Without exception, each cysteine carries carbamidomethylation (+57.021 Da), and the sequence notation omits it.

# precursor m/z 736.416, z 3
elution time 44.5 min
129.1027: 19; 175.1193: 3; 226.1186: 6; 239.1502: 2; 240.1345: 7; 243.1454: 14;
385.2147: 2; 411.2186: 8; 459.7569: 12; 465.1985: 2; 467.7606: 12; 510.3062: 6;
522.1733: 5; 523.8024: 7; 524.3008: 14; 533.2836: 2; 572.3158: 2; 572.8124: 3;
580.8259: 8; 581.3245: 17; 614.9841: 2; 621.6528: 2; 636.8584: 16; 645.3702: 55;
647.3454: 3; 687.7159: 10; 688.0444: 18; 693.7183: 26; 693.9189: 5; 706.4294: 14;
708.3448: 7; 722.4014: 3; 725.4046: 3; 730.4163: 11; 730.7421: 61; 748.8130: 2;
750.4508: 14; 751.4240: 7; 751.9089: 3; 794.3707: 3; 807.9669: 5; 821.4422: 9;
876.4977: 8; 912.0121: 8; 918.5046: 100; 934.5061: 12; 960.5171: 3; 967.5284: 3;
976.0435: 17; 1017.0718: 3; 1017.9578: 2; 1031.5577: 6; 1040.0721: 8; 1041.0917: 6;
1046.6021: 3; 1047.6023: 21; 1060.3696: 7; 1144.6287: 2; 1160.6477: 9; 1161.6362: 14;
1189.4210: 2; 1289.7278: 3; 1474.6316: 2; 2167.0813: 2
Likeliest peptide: KQQAHDLLINKPDGTFLLR [0.99]
Mods: none
Chemical formula: C99H163N29O28
Share of listed intensity explained: 81%
Precursor neutral mass: 2206.226 Da
What each peak is:
175.1193: y1+
239.1502: b2-H2O+
240.1345: b2-NH3+
243.1454: internal NK
385.2147: b3+
411.2186: b7++
459.7569: y8++
467.7606: b8++
523.8024: y9++
524.3008: b9++
572.3158: b10-H2O++
572.8124: b10-NH3++
580.8259: y10++
581.3245: b10++
636.8584: b11-NH3++
645.3702: b11++
693.7183: y18+++
693.9189: y12++
706.4294: y6+
708.3448: b6+
730.4163: precursor-H2O+++
730.7421: precursor-NH3+++
750.4508: y13++
807.9669: y14++
876.4977: y15++
912.0121: y16++
918.5046: y8+
934.5061: b8+
960.5171: b17++
967.5284: y17-NH3++
976.0435: y17++
1017.0718: b18++
1031.5577: y18-NH3++
1040.0721: y18++
1046.6021: y9+
1047.6023: b9+
1144.6287: b10-NH3+
1160.6477: y10+
1161.6362: b10+
1289.7278: b11+

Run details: The sample material stems from Homo sapiens. Fragmented by HCD.